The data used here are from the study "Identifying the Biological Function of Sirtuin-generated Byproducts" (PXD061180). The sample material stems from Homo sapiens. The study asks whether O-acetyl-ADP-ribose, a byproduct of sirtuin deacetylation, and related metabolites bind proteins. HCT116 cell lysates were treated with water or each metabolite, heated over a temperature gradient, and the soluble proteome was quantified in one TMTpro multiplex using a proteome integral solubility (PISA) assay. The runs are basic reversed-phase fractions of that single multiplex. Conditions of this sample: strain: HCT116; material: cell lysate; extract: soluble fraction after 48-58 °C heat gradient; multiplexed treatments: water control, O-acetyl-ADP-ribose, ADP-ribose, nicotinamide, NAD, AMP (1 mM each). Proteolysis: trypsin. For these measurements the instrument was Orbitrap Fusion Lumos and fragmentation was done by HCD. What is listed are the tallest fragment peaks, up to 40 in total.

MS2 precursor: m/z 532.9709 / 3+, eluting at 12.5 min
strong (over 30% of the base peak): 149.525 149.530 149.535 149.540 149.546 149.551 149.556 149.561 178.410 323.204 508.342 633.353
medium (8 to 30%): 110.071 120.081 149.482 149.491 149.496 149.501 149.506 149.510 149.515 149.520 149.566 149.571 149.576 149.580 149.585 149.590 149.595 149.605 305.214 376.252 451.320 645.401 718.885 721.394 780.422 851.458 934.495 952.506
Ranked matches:
#1 (+304.21)-AAADFATHGK(+304.21) - 99%
PTMs: a TMTpro tag on the N-terminus and a TMTpro tag on K10
Calculated mass: 1595.8917 Da
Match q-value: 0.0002
Measured neutral mass: 1595.891 Da
Order taken from the database: A2-D4
Explained peaks: {"b4": 633.353, "y2": 508.342, "y3²⁺": 323.204, "imm. H": 110.071, "imm. F": 120.081, "b6": 851.458, "y3": 645.401, "b5": 780.422, "y1": 451.320, "b7": 952.506, "b7-H2O": 934.495, "tag ion": 305.214, "b1": 376.252}